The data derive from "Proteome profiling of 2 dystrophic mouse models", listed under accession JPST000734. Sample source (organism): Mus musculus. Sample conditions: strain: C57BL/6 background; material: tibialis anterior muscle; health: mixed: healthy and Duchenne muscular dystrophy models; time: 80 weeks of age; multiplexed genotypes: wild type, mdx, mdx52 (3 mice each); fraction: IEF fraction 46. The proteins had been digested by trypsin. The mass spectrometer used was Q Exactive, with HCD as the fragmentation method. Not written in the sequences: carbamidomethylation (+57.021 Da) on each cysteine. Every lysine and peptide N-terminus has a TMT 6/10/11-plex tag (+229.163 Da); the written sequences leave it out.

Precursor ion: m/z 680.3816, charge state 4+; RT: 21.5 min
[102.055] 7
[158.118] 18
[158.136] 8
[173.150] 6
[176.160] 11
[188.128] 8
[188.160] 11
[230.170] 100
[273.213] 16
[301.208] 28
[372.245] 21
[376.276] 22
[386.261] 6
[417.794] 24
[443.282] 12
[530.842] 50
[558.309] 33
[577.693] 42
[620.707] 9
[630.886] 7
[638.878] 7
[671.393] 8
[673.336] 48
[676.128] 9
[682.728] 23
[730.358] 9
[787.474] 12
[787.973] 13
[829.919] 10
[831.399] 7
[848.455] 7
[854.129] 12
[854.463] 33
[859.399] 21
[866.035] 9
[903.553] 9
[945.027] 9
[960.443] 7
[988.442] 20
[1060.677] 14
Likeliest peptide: AAADDGEEPKSEPETKK
Probability correct: 99%
Monoisotopic mass: 2717.4895 Da
Matched intensity: 75%
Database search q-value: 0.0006
Species: Mus musculus
Assigned peaks:
whole tag	230.170
y5²⁺	530.842
b5	673.336
y9³⁺	577.693
b4	558.309
b1	301.208
y3²⁺	417.794
y12³⁺	682.728
y1	376.276
b7	859.399
b2	372.245
b8	988.442
a1	273.213
y5	1060.677
b3	443.282
b12²⁺	829.919
y9²⁺	866.035
parent-NH3⁴⁺	676.128
y10³⁺	620.707
b6	730.358
internal-EPKS	671.393
y7²⁺	638.878
a8	960.443
immonium E	102.055